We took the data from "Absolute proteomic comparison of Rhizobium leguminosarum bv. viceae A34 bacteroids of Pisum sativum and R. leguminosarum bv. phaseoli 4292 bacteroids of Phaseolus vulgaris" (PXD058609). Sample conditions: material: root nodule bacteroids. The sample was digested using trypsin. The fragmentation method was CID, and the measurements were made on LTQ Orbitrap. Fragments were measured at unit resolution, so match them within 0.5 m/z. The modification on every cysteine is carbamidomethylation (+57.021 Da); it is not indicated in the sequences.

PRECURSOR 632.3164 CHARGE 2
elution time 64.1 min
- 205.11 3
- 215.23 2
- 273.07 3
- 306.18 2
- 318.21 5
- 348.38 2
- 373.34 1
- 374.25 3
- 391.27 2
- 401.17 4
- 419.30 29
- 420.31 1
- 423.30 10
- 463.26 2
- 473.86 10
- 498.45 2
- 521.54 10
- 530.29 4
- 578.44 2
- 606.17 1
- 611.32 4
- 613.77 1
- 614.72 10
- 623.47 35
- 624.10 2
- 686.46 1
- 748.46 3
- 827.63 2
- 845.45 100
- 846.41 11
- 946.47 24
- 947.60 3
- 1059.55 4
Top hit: GFLTPLGDDNSK
Posterior probability: 99%
Modified residues: none
Molecular formula: C55H86N14O20
Error: +3.1 ppm
Bonds covered: 6 of 11
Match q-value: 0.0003
Measured neutral mass: 1262.618 Da
Residues the ladder does not order: G1-F2, L6-G7, D9-K12
Peak labels: b2 at 205.11 | b3 at 318.21 | a4 at 391.27 | b4-H2O at 401.17 | b4 at 419.30 | b4+i at 420.31 | y8²⁺ at 423.30 | y4 at 463.26 | y9²⁺ at 473.86 | y10-H2O²⁺ at 521.54 | y10²⁺ at 530.29 | y5 at 578.44 | b6-H2O at 611.32 | parent-H2O²⁺ at 623.47 | b7 at 686.46 | y7 at 748.46 | y8 at 845.45 | y8+i at 846.41 | y9 at 946.47 | y9+i at 947.60 | y10 at 1059.55